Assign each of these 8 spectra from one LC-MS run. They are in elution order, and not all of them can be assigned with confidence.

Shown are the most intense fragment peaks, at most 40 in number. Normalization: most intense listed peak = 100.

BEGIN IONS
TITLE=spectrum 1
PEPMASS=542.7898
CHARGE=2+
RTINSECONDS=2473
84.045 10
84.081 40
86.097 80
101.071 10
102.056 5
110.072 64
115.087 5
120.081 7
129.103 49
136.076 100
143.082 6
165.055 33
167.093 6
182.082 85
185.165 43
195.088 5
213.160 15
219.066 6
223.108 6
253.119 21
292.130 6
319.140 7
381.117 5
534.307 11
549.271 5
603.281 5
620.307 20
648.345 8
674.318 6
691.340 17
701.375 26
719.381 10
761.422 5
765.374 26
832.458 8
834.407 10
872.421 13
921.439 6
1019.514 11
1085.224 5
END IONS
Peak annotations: 84.045 = imm(E-18), 84.081 = imm(K-17), 86.097 = imm(L/I), 101.071 = imm(Q), 102.056 = imm(E), 115.087 = internal-AA-28, 136.076 = imm(Y), 143.082 = internal-AA, 182.082 = y1, 185.165 = a2, 213.160 = b2, 253.119 = y2, 292.130 = internal-YQ, 549.271 = internal-KEYQ, 761.422 = b6, 832.458 = b7, 872.421 = y7
Best match: IVKEYQAAY (fairly confident)
Share of listed intensity explained: 57%

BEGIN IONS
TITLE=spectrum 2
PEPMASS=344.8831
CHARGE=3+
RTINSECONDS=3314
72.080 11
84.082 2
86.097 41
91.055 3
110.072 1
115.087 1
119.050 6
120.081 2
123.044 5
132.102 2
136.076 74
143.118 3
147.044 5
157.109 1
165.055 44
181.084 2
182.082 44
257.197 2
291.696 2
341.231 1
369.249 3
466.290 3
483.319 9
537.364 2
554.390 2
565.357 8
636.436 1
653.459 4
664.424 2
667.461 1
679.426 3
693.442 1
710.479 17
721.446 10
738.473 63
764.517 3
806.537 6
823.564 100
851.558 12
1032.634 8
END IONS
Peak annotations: 72.080 = imm(V), 86.097 = imm(L/I), 136.076 = imm(Y), 182.082 = y1, 291.696 = b5^2, 341.231 = b6^2, 369.249 = internal-VVGL, 466.290 = b4-17, 483.319 = b4, 565.357 = b5-17, 664.424 = b6-17, 710.479 = a7, 721.446 = b7-17, 738.473 = b7, 823.564 = a8, 851.558 = b8, 1032.634 = precursor
Best match: RGLRVVGLY (fairly confident)
Share of listed intensity explained: 80%

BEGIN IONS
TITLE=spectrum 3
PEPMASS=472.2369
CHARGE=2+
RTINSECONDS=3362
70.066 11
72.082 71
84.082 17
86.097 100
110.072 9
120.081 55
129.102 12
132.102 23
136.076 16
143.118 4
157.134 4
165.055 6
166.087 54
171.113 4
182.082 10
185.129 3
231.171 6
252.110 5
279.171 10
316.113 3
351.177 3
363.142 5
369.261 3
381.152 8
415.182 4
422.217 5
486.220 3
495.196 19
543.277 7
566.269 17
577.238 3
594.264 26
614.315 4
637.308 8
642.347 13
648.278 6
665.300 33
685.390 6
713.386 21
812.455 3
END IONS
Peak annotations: no assignments
Best match: no reliable match

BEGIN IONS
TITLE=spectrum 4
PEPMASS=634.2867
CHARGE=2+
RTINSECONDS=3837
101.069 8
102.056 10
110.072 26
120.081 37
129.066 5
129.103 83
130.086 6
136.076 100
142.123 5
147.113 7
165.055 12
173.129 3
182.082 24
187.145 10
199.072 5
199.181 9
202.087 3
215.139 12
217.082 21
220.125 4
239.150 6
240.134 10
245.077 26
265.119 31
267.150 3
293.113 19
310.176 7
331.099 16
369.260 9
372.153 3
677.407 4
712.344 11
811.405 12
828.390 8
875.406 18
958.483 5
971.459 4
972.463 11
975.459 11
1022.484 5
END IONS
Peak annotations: 102.056 = imm(E), 120.081 = imm(F), 136.076 = imm(Y), 182.082 = y1, 265.119 = a2, 293.113 = b2, 310.176 = y2, 372.153 = internal-NEQ, 828.390 = y6, 975.459 = y7
Best match: YEFFNEQKY (leaning)

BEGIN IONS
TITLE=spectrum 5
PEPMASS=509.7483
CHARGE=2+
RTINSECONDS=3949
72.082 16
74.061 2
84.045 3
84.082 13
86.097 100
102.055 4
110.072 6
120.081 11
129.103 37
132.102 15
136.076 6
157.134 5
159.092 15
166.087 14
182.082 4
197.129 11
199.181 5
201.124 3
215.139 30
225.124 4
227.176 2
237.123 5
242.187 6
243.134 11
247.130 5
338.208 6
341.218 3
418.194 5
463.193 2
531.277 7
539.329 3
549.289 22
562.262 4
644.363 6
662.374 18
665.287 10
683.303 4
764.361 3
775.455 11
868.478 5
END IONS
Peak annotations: 72.082 = imm(V), 74.061 = imm(T), 84.045 = imm(E-18), 86.097 = imm(L/I), 102.055 = imm(E), 110.072 = imm(H), 120.081 = imm(F), 166.087 = y1, 237.123 = y2, 418.194 = b8-18^2, 665.287 = b6-18, 683.303 = b6, 764.361 = b7-18
Best match: HEDSITVAF (tentative)

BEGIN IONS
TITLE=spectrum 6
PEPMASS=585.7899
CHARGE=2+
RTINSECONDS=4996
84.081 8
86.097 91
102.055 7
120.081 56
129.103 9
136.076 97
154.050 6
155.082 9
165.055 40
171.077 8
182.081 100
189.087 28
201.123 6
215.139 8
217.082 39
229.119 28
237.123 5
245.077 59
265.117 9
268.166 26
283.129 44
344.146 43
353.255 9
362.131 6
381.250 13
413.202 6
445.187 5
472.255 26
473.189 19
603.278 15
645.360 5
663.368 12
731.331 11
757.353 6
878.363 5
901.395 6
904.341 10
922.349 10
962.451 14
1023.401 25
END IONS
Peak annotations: 86.097 = imm(L/I), 102.055 = imm(E), 120.081 = imm(F), 136.076 = imm(Y), 155.082 = internal-PG, 182.081 = y1, 189.087 = a2, 215.139 = internal-LT, 217.082 = b2, 265.117 = y2-18, 268.166 = internal-PGL, 283.129 = y2, 381.250 = internal-PGLL, 645.360 = y6-18, 663.368 = y6, 757.353 = b8-18
Best match: SEFGSPGLLTY (fairly confident)
Share of listed intensity explained: 59%

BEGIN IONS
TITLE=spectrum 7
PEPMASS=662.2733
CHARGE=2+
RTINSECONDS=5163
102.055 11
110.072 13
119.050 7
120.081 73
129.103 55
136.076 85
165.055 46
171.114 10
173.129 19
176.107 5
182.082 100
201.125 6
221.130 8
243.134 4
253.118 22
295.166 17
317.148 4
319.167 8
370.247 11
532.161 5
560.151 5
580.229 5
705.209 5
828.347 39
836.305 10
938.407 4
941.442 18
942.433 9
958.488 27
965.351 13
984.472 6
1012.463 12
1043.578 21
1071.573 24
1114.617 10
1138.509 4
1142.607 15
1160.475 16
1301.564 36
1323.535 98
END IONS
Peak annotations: no assignments
Best match: unassigned

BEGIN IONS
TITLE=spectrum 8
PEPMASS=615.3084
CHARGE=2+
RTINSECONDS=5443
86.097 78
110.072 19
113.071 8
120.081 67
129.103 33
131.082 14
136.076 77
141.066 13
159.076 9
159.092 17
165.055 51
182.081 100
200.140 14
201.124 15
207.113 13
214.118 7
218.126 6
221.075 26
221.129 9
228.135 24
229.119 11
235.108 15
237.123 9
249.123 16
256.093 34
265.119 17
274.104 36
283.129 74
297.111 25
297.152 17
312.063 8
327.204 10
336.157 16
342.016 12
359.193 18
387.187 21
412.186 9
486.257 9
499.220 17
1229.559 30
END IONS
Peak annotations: 86.097 = imm(L/I), 120.081 = imm(F), 131.082 = a2, 136.076 = imm(Y), 141.066 = b2-18, 159.076 = b2, 182.081 = y1, 200.140 = internal-NI-28, 201.124 = internal-IS, 207.113 = internal-SF-28, 214.118 = internal-VN, 221.129 = internal-FT-28, 228.135 = internal-NI, 229.119 = internal-DL, 235.108 = internal-SF, 249.123 = internal-FT, 256.093 = b3-18, 265.119 = y2-18, 274.104 = b3, 283.129 = y2, 327.204 = internal-LVN, 336.157 = internal-SFT, 359.193 = a4, 387.187 = b4, 412.186 = y3-18, 486.257 = b5, 499.220 = y4-18
Best match: GTDLVNISFTY (confident)
Share of listed intensity explained: 74%

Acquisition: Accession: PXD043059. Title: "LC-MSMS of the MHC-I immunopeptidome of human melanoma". In terms of species, the sample is from Homo sapiens. Sample conditions: extract: MHC class I immunoprecipitated peptides. These are peptides measured without any protease digest. Instrument: orbitrap.